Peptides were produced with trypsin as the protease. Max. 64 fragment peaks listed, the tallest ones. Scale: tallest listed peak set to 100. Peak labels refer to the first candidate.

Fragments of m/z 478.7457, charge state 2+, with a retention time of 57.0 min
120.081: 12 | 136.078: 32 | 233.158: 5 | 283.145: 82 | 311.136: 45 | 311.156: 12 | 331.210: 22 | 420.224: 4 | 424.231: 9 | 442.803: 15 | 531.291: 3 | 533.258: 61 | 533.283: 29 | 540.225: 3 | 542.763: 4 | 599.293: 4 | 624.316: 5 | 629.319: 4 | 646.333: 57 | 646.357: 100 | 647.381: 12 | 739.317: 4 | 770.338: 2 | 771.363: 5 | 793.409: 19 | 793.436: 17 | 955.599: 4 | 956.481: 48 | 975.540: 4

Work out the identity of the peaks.
331.210,y3 +GVR
533.258,y5 +SD
646.357,y6 +I
793.409,y7 +F
311.136,b2 +YF
424.231,b3 +I
629.319,y6-NH3
283.145,a2
956.481,parent
120.081,imm F
136.078,imm Y

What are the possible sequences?
YFISDGVR (0.98)

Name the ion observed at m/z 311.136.
m/z 311.136 = b2; the first 2 residues (YF), charge 1+.

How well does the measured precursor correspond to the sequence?
Expected m/z 478.7454; deviation +0.5 ppm.

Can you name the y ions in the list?
y3, y5, y6 and y7.

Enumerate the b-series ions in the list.
b2 and b3.